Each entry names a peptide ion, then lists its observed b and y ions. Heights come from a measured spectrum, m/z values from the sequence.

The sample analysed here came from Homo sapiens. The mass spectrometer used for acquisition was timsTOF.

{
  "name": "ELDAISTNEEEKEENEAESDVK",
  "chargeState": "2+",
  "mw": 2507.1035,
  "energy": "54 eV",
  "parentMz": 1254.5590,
  "peaks": {"429.198": [0.63, "b4"], "542.282": [0.44, "b5"], "629.314": [0.52, "b6"], "648.320": [1.00, "y6"], "730.362": [0.37, "b7"], "777.362": [0.27, "y7"], "1231.532": [0.63, "b11"]}
}

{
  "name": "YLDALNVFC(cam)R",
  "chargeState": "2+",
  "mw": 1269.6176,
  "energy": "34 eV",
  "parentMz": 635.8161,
  "peaks": {"277.155": [0.60, "b2"], "335.150": [0.58, "y2"], "392.182": [0.70, "b3"], "463.219": [0.82, "b4"], "482.218": [0.63, "y3"], "576.303": [0.73, "b5"], "581.286": [0.50, "y4"], "695.329": [1.00, "y5"], "808.413": [0.37, "y6"], "879.451": [0.64, "y7"], "994.477": [0.49, "y8"], "1107.562": [0.50, "y9"]}
}

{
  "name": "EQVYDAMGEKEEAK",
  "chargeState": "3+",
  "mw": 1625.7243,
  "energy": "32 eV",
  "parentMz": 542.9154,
  "peaks": {"258.108": [0.35, "b2"], "347.193": [0.44, "y3"], "395.701": [0.41, "y7(2+)"], "461.221": [0.33, "y8(2+)"], "476.235": [0.32, "y4"], "496.740": [1.00, "y9(2+)"], "554.253": [0.78, "y10(2+)"], "604.330": [0.12, "y5"], "635.785": [0.72, "y11(2+)"], "685.319": [0.30, "y12(2+)"], "733.373": [0.28, "y6"], "790.394": [0.25, "y7"], "921.435": [0.48, "y8"], "992.472": [0.30, "y9"], "1107.499": [0.64, "y10"]}
}

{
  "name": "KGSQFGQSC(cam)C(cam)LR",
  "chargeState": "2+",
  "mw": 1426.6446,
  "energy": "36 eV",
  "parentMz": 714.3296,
  "peaks": {"401.214": [1.00, "b4"], "608.264": [0.77, "y4"], "695.296": [0.59, "y5"], "733.363": [0.75, "b7"], "820.395": [0.88, "b8"], "823.355": [0.78, "y6"], "880.376": [0.35, "y7"], "980.425": [0.41, "b9"], "1027.445": [0.93, "y8"], "1155.503": [0.72, "y9"], "1242.535": [0.52, "y10"]}
}

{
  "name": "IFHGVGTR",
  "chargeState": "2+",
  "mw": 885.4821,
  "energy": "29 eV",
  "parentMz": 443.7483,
  "peaks": {"333.188": [0.19, "y3"], "398.219": [0.59, "b3"], "432.257": [0.26, "y4"], "455.240": [0.17, "b4"], "489.278": [1.00, "y5"], "611.330": [0.14, "b6"], "626.337": [0.66, "y6"], "773.405": [0.35, "y7"]}
}

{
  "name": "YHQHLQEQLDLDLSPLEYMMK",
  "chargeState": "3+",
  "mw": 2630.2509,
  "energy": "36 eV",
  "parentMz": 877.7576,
  "peaks": {"283.627": [0.42, "b4(2+)"], "409.194": [0.58, "y3"], "456.222": [0.05, "y7(2+)"], "499.738": [0.27, "y8(2+)"], "532.749": [0.58, "b8(2+)"], "566.247": [0.55, "b4"], "572.257": [0.41, "y4"], "589.291": [0.98, "b9(2+)"], "646.805": [1.00, "b10(2+)"], "670.335": [0.47, "y11(2+)"], "679.331": [0.39, "b5"], "701.300": [0.30, "y5"], "703.347": [0.39, "b11(2+)"], "760.860": [0.67, "b12(2+)"], "807.390": [0.37, "b6"], "814.384": [0.14, "y6"], "817.402": [0.75, "b13(2+)"], "860.918": [0.47, "b14(2+)"], "909.444": [0.36, "b15(2+)"], "911.437": [0.46, "y7"], "936.432": [0.41, "b7"], "998.469": [0.25, "y8"], "1030.508": [0.37, "b17(2+)"], "1064.491": [0.47, "b8"], "1111.553": [0.36, "y9"], "1177.560": [0.42, "b19(2+)"], "1177.575": [0.27, "b9"], "1226.580": [0.55, "y10"]}
}

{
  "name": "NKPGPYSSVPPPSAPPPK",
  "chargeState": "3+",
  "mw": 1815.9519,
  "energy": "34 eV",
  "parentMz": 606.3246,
  "peaks": {"243.145": [0.53, "b2"], "244.166": [0.48, "y2"], "341.218": [0.47, "y3"], "372.687": [0.82, "b7(2+)"], "395.727": [0.69, "y8(2+)"], "438.271": [0.56, "y4"], "494.272": [0.45, "b5"], "509.308": [0.29, "y5"], "596.340": [0.41, "y6"], "693.393": [1.00, "y7"], "790.446": [0.35, "y8"], "831.400": [0.37, "b8"], "887.499": [0.07, "y9"], "930.468": [0.75, "b9"]}
}

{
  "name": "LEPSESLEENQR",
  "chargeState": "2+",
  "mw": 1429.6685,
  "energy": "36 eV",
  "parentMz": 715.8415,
  "peaks": {"546.263": [0.90, "y4"], "556.261": [0.69, "b5"], "643.293": [0.43, "b6"], "675.306": [1.00, "y5"], "875.422": [0.29, "y7"], "1091.496": [0.32, "y9"], "1188.549": [0.61, "y10"], "1256.564": [0.62, "b11"]}
}

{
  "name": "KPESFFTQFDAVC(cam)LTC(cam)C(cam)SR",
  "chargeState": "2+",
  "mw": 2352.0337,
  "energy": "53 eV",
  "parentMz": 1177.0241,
  "peaks": {"589.298": [0.24, "b5"], "683.260": [0.21, "y5"], "736.366": [1.00, "b6"], "796.344": [0.85, "y6"], "837.414": [0.37, "b7"], "956.375": [0.54, "y7"], "1112.541": [0.40, "b9"], "1126.480": [0.45, "y9"], "1227.568": [0.38, "b10"], "1388.576": [0.15, "y11"]}
}

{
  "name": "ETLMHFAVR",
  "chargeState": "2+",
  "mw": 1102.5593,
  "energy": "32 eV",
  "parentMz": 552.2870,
  "peaks": {"274.187": [0.36, "y2"], "344.182": [0.51, "b3"], "345.224": [0.42, "y3"], "492.293": [0.83, "y4"], "612.281": [0.30, "b5"], "629.352": [1.00, "y5"], "760.392": [0.31, "y6"], "873.476": [0.64, "y7"], "929.455": [0.57, "b8"], "974.524": [0.46, "y8"]}
}